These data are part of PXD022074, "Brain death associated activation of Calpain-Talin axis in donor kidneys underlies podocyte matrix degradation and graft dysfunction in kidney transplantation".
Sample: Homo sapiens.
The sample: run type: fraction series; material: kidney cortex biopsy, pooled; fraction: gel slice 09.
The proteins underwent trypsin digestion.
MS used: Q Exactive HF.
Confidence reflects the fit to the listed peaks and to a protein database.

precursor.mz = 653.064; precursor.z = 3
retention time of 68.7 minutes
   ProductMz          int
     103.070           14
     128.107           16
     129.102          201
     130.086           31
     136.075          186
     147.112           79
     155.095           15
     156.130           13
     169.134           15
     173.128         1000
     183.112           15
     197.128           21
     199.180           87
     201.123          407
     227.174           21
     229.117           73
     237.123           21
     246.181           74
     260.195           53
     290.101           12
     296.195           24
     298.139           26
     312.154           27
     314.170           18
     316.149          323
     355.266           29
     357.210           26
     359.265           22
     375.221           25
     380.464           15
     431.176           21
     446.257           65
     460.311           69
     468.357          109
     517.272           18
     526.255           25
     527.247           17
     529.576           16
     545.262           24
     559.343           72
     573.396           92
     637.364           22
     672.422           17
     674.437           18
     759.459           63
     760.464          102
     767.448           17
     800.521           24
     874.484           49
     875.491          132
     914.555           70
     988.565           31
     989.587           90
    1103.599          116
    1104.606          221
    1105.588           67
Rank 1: LLKIPVDTYNNILTVLK, 0.99
Chemical formula: C92H157N21O25
Intensity explained: 24%
Bond coverage: 10 of 16
Protein match: Vacuolar protein sorting-associated protein 35 (VPS35, Q96QK1)
Neutral mass: 1956.170 Da
Assignments: 129.102 -> y1-18 | 130.086 -> y1-17 | 136.075 -> imm. Y | 147.112 -> y1 | 169.134 -> b3-18^2+ | 199.180 -> a2 | 227.174 -> b2 | 260.195 -> y2 | 355.266 -> b3 | 359.265 -> y3 | 460.311 -> y4 | 468.357 -> b4 | 573.396 -> y5 | 800.521 -> y7 | 914.555 -> y8
Likely interfering peptide: SLDLDSIIAEVK [z=2] - 201.123 -> b2 | 246.181 -> y2 | 316.149 -> b3 | 375.221 -> y3 | 446.257 -> y4 | 559.343 -> y5 | 672.422 -> y6 | 759.459 -> y7 | 874.484 -> y8